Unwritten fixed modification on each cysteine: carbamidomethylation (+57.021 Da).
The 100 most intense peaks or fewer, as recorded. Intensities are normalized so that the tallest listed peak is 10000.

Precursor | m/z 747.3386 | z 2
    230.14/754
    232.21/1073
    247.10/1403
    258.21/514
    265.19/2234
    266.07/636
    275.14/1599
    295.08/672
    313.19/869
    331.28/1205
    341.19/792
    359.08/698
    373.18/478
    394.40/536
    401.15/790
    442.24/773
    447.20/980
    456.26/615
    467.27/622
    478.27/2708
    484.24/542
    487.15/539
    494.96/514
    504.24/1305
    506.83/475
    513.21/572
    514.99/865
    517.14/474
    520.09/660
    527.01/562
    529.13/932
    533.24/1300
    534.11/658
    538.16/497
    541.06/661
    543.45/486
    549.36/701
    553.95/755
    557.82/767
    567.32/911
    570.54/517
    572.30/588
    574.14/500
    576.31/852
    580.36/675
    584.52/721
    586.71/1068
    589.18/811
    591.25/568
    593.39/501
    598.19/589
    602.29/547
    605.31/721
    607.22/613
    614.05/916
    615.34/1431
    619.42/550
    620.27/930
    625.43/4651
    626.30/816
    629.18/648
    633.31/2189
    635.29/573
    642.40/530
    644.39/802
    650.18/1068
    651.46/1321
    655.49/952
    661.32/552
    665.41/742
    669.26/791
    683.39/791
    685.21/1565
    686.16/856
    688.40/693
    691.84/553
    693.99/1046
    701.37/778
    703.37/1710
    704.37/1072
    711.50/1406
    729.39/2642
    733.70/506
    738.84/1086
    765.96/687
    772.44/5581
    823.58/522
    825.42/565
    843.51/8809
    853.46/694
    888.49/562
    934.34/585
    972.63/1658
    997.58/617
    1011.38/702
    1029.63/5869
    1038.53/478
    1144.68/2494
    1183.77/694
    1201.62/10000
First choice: EYGDGEAFFFVGR
Confidence in the match: 99%
Modified residues: none; Elemental formula: C70H92N16O21; Intensity explained: 46%; Backbone bonds with an ion: 10 of 12; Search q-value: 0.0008; Measured neutral mass: 1492.663 Da
What each peak is: 232.21 (y2), 331.28 (y3), 478.27 (y4), 625.43 (y5), 772.44 (y6), 843.51 (y7), 972.63 (y8), 1029.63 (y9), 1144.68 (y10), 1201.62 (y11), 313.19 (y3-H2O), 275.14 (b2-H2O), 447.20 (b4-H2O), 504.24 (b5-H2O), 633.31 (b6-H2O), 265.19 (a2), 626.30 (y5 iso1)

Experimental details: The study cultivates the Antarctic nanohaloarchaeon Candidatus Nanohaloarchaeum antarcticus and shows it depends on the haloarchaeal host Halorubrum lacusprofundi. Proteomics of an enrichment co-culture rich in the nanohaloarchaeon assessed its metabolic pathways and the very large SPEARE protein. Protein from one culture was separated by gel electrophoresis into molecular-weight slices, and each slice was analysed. The sample: run type: fraction series; organism: Candidatus Nanohaloarchaeum antarcticus with Halorubrum lacusprofundi (enrichment co-culture); material: cells (whole cell protein extract); extract: SDS-PAGE gel slice, in-gel trypsin digest; fraction: gel slice 175-315 kDa. The digesting enzyme was trypsin. The peptides were measured on Orbitrap Fusion Lumos. Fragment masses are of low resolution, good to about 0.5 m/z.